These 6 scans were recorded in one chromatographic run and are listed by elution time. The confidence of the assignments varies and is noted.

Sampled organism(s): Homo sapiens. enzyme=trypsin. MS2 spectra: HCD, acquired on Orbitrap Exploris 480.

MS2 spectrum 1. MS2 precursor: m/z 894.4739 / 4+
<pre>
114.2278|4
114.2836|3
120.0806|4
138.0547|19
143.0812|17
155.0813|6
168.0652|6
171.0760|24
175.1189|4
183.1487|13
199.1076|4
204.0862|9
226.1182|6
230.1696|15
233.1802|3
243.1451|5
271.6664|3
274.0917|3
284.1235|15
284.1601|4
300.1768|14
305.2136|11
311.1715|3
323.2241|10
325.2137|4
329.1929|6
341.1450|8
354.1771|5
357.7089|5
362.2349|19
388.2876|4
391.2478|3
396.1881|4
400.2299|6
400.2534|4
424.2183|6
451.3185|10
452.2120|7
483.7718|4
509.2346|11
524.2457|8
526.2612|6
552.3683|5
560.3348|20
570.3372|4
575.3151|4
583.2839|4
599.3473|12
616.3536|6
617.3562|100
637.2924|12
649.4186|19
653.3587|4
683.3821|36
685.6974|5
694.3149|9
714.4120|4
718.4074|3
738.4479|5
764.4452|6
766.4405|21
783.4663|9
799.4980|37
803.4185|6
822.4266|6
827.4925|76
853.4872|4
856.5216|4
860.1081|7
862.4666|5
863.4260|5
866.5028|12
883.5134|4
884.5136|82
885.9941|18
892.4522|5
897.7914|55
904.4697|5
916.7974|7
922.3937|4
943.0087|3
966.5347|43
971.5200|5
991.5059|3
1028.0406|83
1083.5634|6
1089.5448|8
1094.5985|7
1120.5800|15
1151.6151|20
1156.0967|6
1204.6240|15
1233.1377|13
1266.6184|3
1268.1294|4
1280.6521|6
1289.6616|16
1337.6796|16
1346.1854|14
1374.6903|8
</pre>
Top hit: [TMTpro]-GPTGPIGP[Oxidation]P[Oxidation]GPAGQP[Oxidation]GDK[TMTpro]GEGGAP[Oxidation]GLP[Oxidation]GIAGPR
Confidence: 0.70
Ions assigned: y1 175.1189 | y3 329.1929 | y4 400.2299 | y6 570.3372 | y7 683.3821 | y9 853.4872 | y10 966.5347 | y10++ 483.7718 | y12 1094.5985 | y13 1151.6151 | y14 1280.6521 | y15 1337.6796 | y17++ 943.0087 | y18++ 971.5200 | y19++ 1028.0406 | y19+++ 685.6974 | y21++ 1120.5800 | y22++ 1156.0967 | y23++ 1204.6240 | y23+++ 803.4185 | y24++ 1233.1377 | y24+++ 822.4266 | y25++ 1289.6616 | y25+++ 860.1081 | y26++ 1346.1854 | y26+++ 897.7914 | y27++ 1374.6903 | y27+++ 916.7974 | b1 362.2349 | b3 560.3348 | b4 617.3562 | b5 714.4120 | b6 827.4925 | b7 884.5136 | y20-NH3++ 1083.5634 | b4-H2O 599.3473 | b7-H2O 866.5028 | a6 799.4980 | a7 856.5216 | internal GP[Oxidation]-CO 143.0812 | internal GP 155.0813 | internal GP[Oxidation] 171.0760 | internal PT 199.1076 | internal GPA 226.1182 | internal GP[Oxidation]P[Oxidation] 284.1235 | internal IGP[Oxidation] 284.1601 | internal GP[Oxidation]P[Oxidation]G 341.1450 | internal PAGQ 354.1771 | internal P[Oxidation]GPAG 396.1881 | internal P[Oxidation]P[Oxidation]GPA 452.2120 | internal P[Oxidation]P[Oxidation]GPAG 509.2346 | internal P[Oxidation]GPAGQ 524.2457 | internal P[Oxidation]GDK[TMTpro] 718.4074 | internal P[Oxidation]GDK[TMTpro]GE 904.4697 | cleaved tag 305.2136

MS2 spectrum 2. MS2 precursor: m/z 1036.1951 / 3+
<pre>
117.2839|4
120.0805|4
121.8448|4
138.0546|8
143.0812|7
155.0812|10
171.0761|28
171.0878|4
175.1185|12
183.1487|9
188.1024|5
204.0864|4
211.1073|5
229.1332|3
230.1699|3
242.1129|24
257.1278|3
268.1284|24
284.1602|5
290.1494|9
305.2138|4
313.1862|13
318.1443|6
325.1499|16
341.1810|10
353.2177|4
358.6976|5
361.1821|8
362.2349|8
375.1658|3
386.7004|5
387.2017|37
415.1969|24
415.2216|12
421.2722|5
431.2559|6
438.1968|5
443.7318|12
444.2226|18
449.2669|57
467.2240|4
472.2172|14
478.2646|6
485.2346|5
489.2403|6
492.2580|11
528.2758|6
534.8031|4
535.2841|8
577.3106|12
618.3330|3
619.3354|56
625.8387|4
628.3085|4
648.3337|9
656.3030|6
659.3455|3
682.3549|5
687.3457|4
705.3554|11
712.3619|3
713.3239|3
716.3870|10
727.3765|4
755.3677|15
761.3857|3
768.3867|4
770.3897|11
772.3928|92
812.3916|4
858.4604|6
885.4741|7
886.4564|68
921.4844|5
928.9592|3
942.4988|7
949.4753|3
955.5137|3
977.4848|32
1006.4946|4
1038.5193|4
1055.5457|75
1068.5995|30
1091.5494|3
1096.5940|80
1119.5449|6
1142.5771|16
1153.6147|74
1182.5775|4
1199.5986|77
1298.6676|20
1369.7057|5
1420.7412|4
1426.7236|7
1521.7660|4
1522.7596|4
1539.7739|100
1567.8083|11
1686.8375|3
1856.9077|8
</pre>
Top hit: [TMTpro]-GSP[Oxidation]GPP[Oxidation]GPIGPP[Oxidation]GFP[Oxidation]GAVGSP[Oxidation]GLP[Oxidation]GLQGER
Confidence: 0.75
Ions assigned: y1 175.1185 | y3 361.1821 | y4 489.2403 | y6 659.3455 | y7 772.3928 | y7++ 386.7004 | y8 885.4741 | y9 942.4988 | y10 1055.5457 | y10++ 528.2758 | y11 1142.5771 | y12 1199.5986 | y13 1298.6676 | y14 1369.7057 | y15 1426.7236 | y16 1539.7739 | y16++ 770.3897 | y17 1686.8375 | y19 1856.9077 | y19++ 928.9592 | y20++ 977.4848 | b1 362.2349 | b2 449.2669 | b4 619.3354 | b5 716.3870 | b7 886.4564 | b9 1096.5940 | b10 1153.6147 | b13 1420.7412 | b14 1567.8083 | y4-NH3 472.2172 | y7-NH3 755.3677 | y10-NH3 1038.5193 | y12-NH3 1182.5775 | y15-NH3++ 705.3554 | y16-H2O 1521.7660 | y16-H2O++ 761.3857 | b2-H2O 431.2559 | a2 421.2722 | a7 858.4604 | a9 1068.5995 | internal P[Oxidation]G-CO 143.0812 | internal GP 155.0812 | internal P[Oxidation]G 171.0761 | internal PP[Oxidation] 211.1073 | internal P[Oxidation]GA 242.1129 | internal P[Oxidation]GP 268.1284 | internal P[Oxidation]GL 284.1602 | internal P[Oxidation]GF 318.1443 | internal GPP[Oxidation]G 325.1499 | internal P[Oxidation]GAV 341.1810 | internal GFP[Oxidation]G 375.1658 | internal PP[Oxidation]GF 415.1969 | internal P[Oxidation]GPP[Oxidation]G 438.1968 | internal PP[Oxidation]GPI 478.2646 | internal P[Oxidation]GAVGS 485.2346 | internal PP[Oxidation]GPIG 535.2841 | Imm-F 120.0805 | cleaved tag 305.2138 | y16-H2O isotope 1522.7596

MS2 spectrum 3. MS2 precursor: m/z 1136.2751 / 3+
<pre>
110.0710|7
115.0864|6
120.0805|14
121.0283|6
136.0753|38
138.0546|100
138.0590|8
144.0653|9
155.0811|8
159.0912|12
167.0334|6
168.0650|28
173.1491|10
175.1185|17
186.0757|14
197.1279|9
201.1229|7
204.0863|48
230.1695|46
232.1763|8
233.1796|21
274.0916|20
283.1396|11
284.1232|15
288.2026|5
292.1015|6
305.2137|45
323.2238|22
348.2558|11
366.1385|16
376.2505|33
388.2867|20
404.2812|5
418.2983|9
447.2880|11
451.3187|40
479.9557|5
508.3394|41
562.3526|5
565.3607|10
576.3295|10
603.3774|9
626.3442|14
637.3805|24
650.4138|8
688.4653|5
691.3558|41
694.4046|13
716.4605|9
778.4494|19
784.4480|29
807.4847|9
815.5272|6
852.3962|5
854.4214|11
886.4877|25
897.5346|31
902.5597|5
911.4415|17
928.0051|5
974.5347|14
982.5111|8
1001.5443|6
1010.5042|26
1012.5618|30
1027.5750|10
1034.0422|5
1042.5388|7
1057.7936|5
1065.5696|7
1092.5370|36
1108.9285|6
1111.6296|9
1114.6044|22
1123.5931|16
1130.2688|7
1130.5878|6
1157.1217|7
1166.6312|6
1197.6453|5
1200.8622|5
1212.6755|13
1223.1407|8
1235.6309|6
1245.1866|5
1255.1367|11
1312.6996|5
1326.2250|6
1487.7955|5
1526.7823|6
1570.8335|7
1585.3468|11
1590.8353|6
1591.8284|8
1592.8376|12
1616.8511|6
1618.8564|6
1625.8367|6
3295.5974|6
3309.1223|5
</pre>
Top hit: [TMTpro]-AAEDYGVIK[TMTpro]TDM[Oxidation]FQTVDLFEGK[TMTpro] isolated at M+1
Confidence: 0.99
Ions assigned: y1 451.3187 | y2 508.3394 | y3 637.3805 | y4 784.4480 | y5 897.5346 | y6 1012.5618 | y7 1111.6296 | y8 1212.6755 | y10 1487.7955 | b1 376.2505 | b2 447.2880 | b3 576.3295 | b4 691.3558 | b5 854.4214 | b6 911.4415 | b7 1010.5042 | b8 1123.5931 | b9++ 778.4494 | b11++ 886.4877 | b17++ 1255.1367 | y11-CH4SO 1570.8335 | a1 348.2558 | a7 982.5111 | precursor-CH4SO+++ 1114.6044 | precursor-NH3+++ 1130.2688 | Imm-F 120.0805 | Imm-Y 136.0753 | cleaved tag 305.2137

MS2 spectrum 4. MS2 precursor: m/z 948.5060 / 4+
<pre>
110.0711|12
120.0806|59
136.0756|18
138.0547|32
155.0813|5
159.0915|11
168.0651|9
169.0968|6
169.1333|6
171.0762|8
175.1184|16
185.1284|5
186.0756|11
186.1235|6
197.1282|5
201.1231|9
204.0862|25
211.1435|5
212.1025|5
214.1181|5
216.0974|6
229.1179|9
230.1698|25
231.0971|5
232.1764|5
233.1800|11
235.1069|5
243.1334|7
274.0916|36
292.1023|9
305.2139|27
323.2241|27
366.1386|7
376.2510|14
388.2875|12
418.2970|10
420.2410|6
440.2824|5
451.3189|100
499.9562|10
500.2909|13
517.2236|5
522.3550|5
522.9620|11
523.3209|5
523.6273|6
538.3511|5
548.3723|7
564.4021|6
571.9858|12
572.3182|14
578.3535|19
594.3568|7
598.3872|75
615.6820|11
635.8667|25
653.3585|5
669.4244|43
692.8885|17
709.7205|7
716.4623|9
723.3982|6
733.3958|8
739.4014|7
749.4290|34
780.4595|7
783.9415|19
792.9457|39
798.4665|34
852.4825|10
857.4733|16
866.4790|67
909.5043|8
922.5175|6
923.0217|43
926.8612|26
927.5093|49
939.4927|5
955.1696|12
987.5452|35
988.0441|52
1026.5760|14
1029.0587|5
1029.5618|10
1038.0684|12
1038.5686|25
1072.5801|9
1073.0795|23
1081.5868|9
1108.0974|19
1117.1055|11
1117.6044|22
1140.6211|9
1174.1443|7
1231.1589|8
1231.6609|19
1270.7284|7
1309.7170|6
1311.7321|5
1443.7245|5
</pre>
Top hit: [TMTpro]-AFAEK[TMTpro]N[Deamidated]NLSFIETSALDSTNVEEAFK[TMTpro] isolated at M+2
Confidence: 0.90
Ions assigned: y1 451.3189 | y2 598.3872 | y3 669.4244 | y4 798.4665 | y5 927.5093 | y6 1026.5760 | y7 1140.6211 | y10 1443.7245 | b1 376.2510 | b2 523.3209 | b3 594.3568 | b4 723.3982 | b5++ 578.3535 | b6 1270.7284 | b6++ 635.8667 | b7++ 692.8885 | b8++ 749.4290 | b9++ 792.9457 | b10++ 866.4790 | b11++ 923.0217 | b12++ 987.5452 | b13++ 1038.0684 | b14++ 1081.5868 | b15++ 1117.1055 | b17++ 1231.1589 | y4-H2O 780.4595 | y5-H2O 909.5043 | b9-H2O++ 783.9415 | b10-H2O++ 857.4733 | b13-H2O++ 1029.0587 | b13-NH3++ 1029.5618 | b14-H2O++ 1072.5801 | b14-NH3++ 1073.0795 | b15-H2O++ 1108.0974 | internal AL 185.1284 | internal NV-CO 186.1235 | internal LS 201.1231 | internal NV 214.1181 | internal TN 216.0974 | internal LD 229.1179 | internal ET 231.0971 | internal SF 235.1069 | internal IE 243.1334 | Imm-F 120.0806 | cleaved tag 305.2139 | b12++ isotope 988.0441 | b13++ isotope 1038.5686 | b15++ isotope 1117.6044 | b17++ isotope 1231.6609

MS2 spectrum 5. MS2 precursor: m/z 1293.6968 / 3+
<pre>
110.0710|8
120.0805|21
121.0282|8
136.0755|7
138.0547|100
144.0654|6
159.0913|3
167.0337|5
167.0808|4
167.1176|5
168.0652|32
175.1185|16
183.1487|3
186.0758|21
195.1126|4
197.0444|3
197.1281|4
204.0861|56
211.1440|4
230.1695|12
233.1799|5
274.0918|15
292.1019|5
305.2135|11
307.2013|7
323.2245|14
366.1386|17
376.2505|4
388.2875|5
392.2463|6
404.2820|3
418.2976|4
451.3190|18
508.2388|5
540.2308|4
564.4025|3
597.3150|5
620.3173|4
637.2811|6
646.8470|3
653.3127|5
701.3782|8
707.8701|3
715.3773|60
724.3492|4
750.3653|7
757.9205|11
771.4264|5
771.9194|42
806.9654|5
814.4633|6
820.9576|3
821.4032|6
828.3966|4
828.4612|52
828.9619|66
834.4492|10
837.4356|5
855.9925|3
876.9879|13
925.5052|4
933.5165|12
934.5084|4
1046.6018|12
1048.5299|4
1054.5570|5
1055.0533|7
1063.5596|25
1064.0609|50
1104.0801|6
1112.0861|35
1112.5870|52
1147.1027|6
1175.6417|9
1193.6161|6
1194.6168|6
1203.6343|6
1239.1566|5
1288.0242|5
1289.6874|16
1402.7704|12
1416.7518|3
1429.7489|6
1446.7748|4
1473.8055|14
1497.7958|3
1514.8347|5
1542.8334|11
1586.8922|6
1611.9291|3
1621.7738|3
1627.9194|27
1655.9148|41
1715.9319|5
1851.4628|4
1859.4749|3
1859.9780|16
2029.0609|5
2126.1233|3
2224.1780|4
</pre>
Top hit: [TMTpro]-SGNTFRPEVHLLPPPSEELALNELVTLTC[Carbamidomethyl]LAR isolated at M+1
Confidence: 0.99
Ions assigned: y1 175.1185 | y5 620.3173 | y7 834.4492 | y8 933.5165 | y9 1046.6018 | y10 1175.6417 | y11 1289.6874 | y12 1402.7704 | y13 1473.8055 | y14 1586.8922 | y15 1715.9319 | y18 2029.0609 | y19 2126.1233 | y19++ 1063.5596 | y20++ 1112.0861 | b1 392.2463 | b8 1193.6161 | b8++ 597.3150 | b9++ 646.8470 | b10 1429.7489 | b10++ 715.3773 | b11 1542.8334 | b11++ 771.9194 | b12 1655.9148 | b12++ 828.4612 | b13++ 876.9879 | b14++ 925.5052 | b23++ 1416.7518 | y19-H2O++ 1054.5570 | y19-NH3++ 1055.0533 | b19-NH3++ 1194.6168 | a11 1514.8347 | a12 1627.9194 | internal PPPSE 508.2388 | internal PPSEE 540.2308 | internal PPPSEE 637.2811 | internal PPSEEL 653.3127 | Imm-H 110.0710 | Imm-F 120.0805 | cleaved tag 305.2135 | b12++ isotope 828.9619 | y19++ isotope 1064.0609 | y20++ isotope 1112.5870

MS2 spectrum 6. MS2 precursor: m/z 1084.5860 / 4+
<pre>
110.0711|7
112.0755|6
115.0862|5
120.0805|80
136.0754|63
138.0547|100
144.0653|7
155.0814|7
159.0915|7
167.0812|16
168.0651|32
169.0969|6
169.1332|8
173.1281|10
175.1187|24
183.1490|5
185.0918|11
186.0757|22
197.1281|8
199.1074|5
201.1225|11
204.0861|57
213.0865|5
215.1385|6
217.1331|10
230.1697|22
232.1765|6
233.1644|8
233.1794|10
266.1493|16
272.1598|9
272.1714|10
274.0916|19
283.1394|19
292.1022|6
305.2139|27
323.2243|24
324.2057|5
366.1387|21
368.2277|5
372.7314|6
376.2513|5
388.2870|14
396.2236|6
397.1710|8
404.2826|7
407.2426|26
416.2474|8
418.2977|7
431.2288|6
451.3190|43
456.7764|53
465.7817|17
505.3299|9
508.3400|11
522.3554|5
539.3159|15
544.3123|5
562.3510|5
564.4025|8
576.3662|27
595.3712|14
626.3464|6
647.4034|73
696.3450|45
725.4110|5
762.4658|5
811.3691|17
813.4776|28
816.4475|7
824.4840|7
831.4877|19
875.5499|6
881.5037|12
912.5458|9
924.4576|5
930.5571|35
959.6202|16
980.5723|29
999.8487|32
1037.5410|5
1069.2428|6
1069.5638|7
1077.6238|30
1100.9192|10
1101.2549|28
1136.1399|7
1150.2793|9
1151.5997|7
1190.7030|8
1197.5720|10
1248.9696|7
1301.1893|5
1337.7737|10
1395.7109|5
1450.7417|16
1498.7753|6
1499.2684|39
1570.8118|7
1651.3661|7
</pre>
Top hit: [TMTpro]-TVAAPSVFIFPPSDEQLK[TMTpro]SGTASVVC[Carbamidomethyl]LLN[Deamidated]NFYPR isolated at M+1
Confidence: 0.90
Ions assigned: y1 175.1187 | y2 272.1714 | y5 696.3450 | y6 811.3691 | y7 924.4576 | y8 1037.5410 | y9 1197.5720 | y11 1395.7109 | y20++ 1301.1893 | y23++ 1450.7417 | y24++ 1499.2684 | y24+++ 999.8487 | b2 505.3299 | b3 576.3662 | b4 647.4034 | b6 831.4877 | b7 930.5571 | b8 1077.6238 | b9 1190.7030 | b10 1337.7737 | y4-NH3++ 283.1394 | b6-H2O 813.4776 | b7-H2O 912.5458 | internal PPSD 397.1710 | internal PSVF 431.2288 | internal PSVFI 544.3123 | Imm-F 120.0805 | Imm-Y 136.0754 | cleaved tag 305.2139